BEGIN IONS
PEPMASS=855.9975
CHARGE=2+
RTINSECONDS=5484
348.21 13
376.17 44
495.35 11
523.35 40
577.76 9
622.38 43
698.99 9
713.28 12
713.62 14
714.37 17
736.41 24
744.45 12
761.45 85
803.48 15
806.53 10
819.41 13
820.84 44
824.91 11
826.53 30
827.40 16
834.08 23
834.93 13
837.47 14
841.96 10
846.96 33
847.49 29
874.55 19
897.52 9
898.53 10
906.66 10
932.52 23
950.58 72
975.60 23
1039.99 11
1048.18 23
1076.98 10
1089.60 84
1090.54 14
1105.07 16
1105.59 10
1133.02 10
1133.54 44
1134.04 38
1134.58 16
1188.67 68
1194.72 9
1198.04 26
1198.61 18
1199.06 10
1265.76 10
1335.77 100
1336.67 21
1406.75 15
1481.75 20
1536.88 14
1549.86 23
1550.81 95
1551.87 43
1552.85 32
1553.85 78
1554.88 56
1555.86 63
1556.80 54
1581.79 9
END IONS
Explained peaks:
348.21,a1
376.17,b1
495.35,a2
523.35,b2
622.38,b3
736.41,b4
744.45,y7-17
761.45,y7
819.41,b5-18
837.47,b5
846.96,precursor-18^2
874.55,y8
932.52,b6-18
950.58,b6
975.60,y9
1089.60,y10
1090.54,y10 isotope
1188.67,y11
1194.72,b8
1265.76,b9
1335.77,y12
1336.67,y12 isotope
1406.75,b11-17
1536.88,b12
Best match: [+304.2071]-AFVNTLPFATGIR, near certain
Calculated monoisotopic mass: 1709.9789 Da
Mass error: +0.9 ppm
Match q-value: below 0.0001
Precursor neutral mass: 1709.980 Da
Stretches of unproven order: P7-F8, T10-I12

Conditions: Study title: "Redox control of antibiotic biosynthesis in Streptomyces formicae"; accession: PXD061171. Source organism: Streptomyces formicae. enzyme=trypsin. Instrument: Orbitrap Eclipse; fragmentation: CID. Low-resolution MS/MS; allow 0.5 m/z on fragment masses.